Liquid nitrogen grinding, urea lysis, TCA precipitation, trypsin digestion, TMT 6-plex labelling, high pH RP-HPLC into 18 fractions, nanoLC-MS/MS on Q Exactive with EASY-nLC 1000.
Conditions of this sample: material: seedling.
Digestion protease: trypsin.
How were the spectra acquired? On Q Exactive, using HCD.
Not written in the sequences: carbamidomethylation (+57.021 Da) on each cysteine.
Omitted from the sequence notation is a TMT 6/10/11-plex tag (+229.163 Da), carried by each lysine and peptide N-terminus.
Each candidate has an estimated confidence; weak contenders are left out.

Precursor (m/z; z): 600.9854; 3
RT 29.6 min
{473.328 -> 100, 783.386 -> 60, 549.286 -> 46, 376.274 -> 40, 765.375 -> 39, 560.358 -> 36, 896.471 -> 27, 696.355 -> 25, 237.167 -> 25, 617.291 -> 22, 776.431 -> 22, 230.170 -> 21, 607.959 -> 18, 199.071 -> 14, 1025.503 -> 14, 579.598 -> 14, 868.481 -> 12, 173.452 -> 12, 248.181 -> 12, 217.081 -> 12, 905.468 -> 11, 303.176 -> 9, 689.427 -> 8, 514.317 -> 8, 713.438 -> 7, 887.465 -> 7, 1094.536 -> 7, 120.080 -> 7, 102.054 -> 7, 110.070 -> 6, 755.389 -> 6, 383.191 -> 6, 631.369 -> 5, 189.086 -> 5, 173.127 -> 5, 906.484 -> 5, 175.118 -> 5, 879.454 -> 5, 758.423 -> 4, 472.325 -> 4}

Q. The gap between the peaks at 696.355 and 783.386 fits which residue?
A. The residue matching the gap of 87.031 is serine (S), residue mass 87.032.

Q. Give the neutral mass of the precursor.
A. 1799.934 Da, where the mass equals 3 times (m/z − 1.00728).

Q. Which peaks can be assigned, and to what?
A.
376.274	y1
473.328	y2
237.167	y2(2+)
560.358	y3
776.431	y5
905.468	y6
549.286	b3
696.355	b4
783.386	b5
896.471	b6
1025.503	b7
758.423	y5-H2O
887.465	y6-H2O
765.375	b5-H2O
1094.536	b8-H2O
755.389	a5
189.086	ES-CO internal
199.071	ES-H2O internal
217.081	ES internal
102.054	E immonium
120.080	F immonium
230.170	tag ion

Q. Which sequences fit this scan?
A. FGN[+0.9840]FSIESESPK [0.95]